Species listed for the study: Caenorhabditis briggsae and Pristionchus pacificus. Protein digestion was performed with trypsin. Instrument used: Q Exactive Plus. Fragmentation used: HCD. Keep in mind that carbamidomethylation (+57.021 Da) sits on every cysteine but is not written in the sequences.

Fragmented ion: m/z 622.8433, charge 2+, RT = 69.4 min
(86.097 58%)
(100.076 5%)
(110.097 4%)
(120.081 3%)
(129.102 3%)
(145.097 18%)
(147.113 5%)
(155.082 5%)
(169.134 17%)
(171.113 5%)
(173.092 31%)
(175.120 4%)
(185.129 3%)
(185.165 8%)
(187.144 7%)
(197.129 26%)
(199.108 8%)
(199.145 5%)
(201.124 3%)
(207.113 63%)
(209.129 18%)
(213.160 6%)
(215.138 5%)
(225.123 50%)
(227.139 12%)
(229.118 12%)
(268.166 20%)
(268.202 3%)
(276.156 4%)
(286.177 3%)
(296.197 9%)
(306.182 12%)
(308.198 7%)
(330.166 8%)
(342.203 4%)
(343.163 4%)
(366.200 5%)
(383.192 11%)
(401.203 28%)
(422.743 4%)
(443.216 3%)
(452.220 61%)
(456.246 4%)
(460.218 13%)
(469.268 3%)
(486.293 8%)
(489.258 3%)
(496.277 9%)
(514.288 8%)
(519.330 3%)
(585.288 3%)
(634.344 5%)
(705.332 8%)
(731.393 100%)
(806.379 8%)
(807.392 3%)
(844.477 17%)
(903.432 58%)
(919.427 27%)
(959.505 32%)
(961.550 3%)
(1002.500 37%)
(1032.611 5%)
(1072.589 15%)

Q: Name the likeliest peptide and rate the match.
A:
1) ATLDLPSSAIEK: 99%

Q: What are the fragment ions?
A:
imm L/I: 86.097
y1-H2O: 129.102
a2: 145.097
y1: 147.113
b2-H2O: 155.082
b2: 173.092
internal-AI: 185.129
internal-TL-CO: 187.144
internal-TL-H2O: 197.129
internal-LD-CO: 201.124
internal-TL: 215.138
internal-LD: 229.118
b3-H2O: 268.166
y2: 276.156
b3: 286.177
internal-TLD: 330.166
internal-LDL: 342.203
internal-PSSA: 343.163
y7++: 366.200
b4-H2O: 383.192
b4: 401.203
y8++: 422.743
internal-PSSAI: 456.246
a5: 486.293
b5-H2O: 496.277
b5: 514.288
internal-PSSAIE: 585.288
y6: 634.344
y7: 731.393
y8: 844.477
y9: 959.505
y10: 1072.589

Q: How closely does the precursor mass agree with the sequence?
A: Calculated m/z 622.8403 implies an error of +4.9 ppm.